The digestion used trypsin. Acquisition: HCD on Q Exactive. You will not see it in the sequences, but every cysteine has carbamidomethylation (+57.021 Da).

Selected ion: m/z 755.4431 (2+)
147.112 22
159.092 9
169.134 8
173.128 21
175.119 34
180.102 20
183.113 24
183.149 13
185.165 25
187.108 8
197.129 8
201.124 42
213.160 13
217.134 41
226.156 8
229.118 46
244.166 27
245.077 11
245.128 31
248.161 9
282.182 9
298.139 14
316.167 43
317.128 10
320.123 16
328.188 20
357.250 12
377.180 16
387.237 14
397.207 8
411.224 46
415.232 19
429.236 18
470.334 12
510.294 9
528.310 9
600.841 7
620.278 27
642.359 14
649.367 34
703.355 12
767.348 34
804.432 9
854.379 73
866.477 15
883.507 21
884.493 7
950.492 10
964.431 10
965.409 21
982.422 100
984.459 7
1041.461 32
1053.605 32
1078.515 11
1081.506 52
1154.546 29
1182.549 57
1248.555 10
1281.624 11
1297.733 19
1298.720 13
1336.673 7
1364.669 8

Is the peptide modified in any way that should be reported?
Negative.

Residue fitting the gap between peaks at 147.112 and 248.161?
The peaks are 101.049 apart, matching threonine (T) with residue mass 101.048.

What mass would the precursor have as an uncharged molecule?
(m/z − 1.00728) × 2 = 1508.872 Da.

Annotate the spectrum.
m/z 147.112: y1 +K
m/z 248.161: y2 +T
m/z 642.359: y6
m/z 883.507: y8 +QL
m/z 1053.605: y10 +AV
m/z 600.841: y11(2+) +F
m/z 1297.733: y12 +P
m/z 649.367: y12(2+)
m/z 213.160: b2 +LV
m/z 528.310: b5 +PFA
m/z 866.477: y8-NH3
m/z 185.165: a2

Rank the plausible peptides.
LVPFAVQLSGHLTK - 99%
Probable co-eluting peptide: DEWLRPEDLPIK, 2+, precursor 755.90. Ions: b2 245.077, y3 357.250, y4 470.334, b8 1041.461, b9 1154.546